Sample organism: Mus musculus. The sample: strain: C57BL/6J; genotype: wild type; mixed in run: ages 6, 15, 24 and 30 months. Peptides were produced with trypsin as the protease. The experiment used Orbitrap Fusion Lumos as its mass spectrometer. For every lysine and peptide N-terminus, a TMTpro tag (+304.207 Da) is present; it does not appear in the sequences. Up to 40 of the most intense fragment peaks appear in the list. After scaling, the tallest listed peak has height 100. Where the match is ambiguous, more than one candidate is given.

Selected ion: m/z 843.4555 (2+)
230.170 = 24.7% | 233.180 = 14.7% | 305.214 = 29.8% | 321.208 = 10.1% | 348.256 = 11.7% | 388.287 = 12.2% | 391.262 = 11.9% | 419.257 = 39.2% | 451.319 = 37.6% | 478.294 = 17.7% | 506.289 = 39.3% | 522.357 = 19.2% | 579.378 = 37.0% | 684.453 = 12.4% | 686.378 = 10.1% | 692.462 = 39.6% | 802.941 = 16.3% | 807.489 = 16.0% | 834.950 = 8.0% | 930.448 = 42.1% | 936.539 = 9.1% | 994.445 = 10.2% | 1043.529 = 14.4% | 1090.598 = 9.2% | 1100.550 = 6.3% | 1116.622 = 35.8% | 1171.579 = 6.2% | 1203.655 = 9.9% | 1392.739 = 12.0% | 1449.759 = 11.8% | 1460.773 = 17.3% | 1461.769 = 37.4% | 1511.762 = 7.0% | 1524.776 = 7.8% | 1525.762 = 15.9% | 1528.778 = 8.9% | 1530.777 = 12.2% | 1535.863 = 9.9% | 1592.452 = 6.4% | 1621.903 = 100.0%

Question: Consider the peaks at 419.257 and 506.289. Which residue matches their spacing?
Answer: With a residue mass of 87.032, serine (S) matches the gap of 87.032.

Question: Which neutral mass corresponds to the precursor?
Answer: A neutral mass of 1684.896 Da follows from (m/z − 1.00728) × 2.

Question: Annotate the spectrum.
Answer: 305.214 (cleaved tag), 391.262 (a1), 419.257 (b1), 451.319 (y1), 478.294 (a2), 506.289 (b2), 522.357 (y2), 579.378 (y3), 686.378 (b4-CH4SO), 692.462 (y4), 807.489 (y5), 930.448 (b6-CH4SO), 936.539 (y6), 994.445 (b6), 1043.529 (b7-CH4SO), 1100.550 (b8-CH4SO), 1116.622 (y8-CH4SO), 1203.655 (y9-CH4SO)

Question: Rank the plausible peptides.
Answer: NSPM[+15.9949]EDLGAK
Estimated confidence: 0.99

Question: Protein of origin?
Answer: TBC1 domain family member 9B (Tbc1d9b, Q5SVR0), residues 463 to 472.

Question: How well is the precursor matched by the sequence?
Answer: Since the calculated m/z is 843.4548, the error works out to +0.8 ppm.